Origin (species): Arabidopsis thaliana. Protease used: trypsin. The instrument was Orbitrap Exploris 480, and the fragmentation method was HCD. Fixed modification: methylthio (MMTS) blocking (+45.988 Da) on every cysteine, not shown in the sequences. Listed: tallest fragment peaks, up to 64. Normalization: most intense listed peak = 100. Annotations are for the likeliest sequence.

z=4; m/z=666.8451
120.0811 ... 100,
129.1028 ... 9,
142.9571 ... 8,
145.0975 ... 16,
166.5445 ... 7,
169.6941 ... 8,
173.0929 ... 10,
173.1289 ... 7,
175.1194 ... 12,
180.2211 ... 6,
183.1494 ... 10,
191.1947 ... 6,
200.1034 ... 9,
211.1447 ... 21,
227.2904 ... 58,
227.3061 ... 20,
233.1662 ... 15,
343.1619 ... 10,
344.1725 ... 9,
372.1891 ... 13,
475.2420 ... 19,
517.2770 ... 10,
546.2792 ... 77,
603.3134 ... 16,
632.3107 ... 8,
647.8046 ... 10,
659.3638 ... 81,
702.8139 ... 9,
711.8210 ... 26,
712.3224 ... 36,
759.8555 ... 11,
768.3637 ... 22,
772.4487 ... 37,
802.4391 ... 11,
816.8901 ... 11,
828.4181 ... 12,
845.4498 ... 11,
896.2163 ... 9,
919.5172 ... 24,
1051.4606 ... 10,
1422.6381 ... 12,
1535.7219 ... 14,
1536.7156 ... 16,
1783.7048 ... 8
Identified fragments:
120.0811 imm F
145.0975 a2
173.0929 b2
175.1194 y1
183.1494 internal LP-CO
200.1034 internal AQ
211.1447 internal LP
344.1725 y2-NH3
372.1891 b4
475.2420 y3
546.2792 y4
632.3107 b6
659.3638 y5
702.8139 b12-H2O++
711.8210 b12++
712.3224 b12++ iso1
759.8555 b13-NH3++
768.3637 b13++
772.4487 y6
816.8901 b14++
919.5172 y7
1422.6381 b12
1535.7219 b13
1536.7156 b13 iso1
Interpretation: TAQALM(ox)DFNREELPLFILANWR
Confidence: 99%
Mods: oxidation on M6 | Formula: C121H186N32O34S | Precursor error: -0.6 ppm | Matched intensity: 71% | Precursor neutral mass: 2663.351 Da